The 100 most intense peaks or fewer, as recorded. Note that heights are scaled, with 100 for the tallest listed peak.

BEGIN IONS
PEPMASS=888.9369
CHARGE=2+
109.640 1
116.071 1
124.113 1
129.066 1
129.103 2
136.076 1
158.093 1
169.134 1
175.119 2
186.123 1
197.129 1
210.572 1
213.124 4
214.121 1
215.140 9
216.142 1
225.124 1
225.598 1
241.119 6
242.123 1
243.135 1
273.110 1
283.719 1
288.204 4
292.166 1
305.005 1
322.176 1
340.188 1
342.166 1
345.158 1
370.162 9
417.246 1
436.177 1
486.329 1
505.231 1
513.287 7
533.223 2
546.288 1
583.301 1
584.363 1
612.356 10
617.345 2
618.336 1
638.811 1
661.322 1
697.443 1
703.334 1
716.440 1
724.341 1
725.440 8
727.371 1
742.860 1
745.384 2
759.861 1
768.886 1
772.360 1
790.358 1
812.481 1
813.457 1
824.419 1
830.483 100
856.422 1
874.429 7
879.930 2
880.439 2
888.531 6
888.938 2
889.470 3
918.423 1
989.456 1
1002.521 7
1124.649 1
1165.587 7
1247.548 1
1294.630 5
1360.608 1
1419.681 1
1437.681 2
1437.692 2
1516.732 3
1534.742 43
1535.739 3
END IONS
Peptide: EIPE[Methyl]EYKEQAEELR - probable, 90%
Theoretical neutral mass: 1775.8578 Da
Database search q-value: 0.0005
Neutral mass: 1775.859 Da
Residues whose order the peaks leave open: Q9-A10
Annotation:
1534.742 y12
215.140 a2
370.162 internal-PE[Methyl]E
1165.587 y9
1002.521 y8
874.429 y7
1294.630 y10
288.204 y2
1535.739 y12 isotope
1516.732 y12-H2O
745.384 y6
175.119 y1
1437.681 y11
888.938 precursor++
533.223 internal-PE[Methyl]EY
879.930 precursor-H2O++
880.439 precursor-H2O++ isotope
243.135 b2
638.811 y10-H2O++
417.246 y3
546.288 y4
661.322 internal-PE[Methyl]EYK
1419.681 y11-H2O
225.124 b2-H2O
583.301 y9++
216.142 a2 isotope
322.176 b3-H2O
824.419 y13++
790.358 internal-PE[Methyl]EYKE
136.076 Y immonium
158.093 y1-NH3
727.371 y6-H2O
856.422 y7-H2O
340.188 b3

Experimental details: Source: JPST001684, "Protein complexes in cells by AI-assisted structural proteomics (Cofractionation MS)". The origin of the sample is Bacillus subtilis subsp. subtilis str. 168. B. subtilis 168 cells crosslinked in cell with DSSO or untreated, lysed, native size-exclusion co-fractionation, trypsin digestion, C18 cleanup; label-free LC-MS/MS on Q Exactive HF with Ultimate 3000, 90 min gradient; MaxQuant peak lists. Sample details: strain: 168. The sample was digested using trypsin.